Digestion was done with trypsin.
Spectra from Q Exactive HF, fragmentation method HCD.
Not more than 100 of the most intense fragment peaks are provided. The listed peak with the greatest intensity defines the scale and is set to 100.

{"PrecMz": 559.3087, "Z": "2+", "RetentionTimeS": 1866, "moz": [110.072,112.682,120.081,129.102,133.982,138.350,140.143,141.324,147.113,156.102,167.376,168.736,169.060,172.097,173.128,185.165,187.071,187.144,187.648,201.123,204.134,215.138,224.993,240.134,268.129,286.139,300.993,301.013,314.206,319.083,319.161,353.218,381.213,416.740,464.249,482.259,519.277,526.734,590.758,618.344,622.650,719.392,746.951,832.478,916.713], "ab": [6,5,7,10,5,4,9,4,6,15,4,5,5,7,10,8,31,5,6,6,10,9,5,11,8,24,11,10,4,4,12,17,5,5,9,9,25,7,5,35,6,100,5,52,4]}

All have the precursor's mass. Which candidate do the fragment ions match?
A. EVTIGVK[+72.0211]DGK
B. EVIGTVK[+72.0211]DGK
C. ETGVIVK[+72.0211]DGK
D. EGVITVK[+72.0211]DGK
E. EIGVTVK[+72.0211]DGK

Answer: D (EGVITVK[+72.0211]DGK).

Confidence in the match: fairly confident
Annotation:
* 129.102 = y1-H2O
* 147.113 = y1
* 169.060 = b2-H2O
* 173.128 = internal TV-CO
* 187.071 = b2
* 187.144 = internal IT-CO
* 201.123 = internal TV
* 204.134 = y2
* 215.138 = internal IT
* 268.129 = b3-H2O
* 286.139 = b3
* 314.206 = internal VIT
* 319.161 = y3
* 381.213 = b4-H2O
* 416.740 = y7++
* 482.259 = b5-H2O
* 519.277 = y4
* 618.344 = y5
* 719.392 = y6
* 832.478 = y7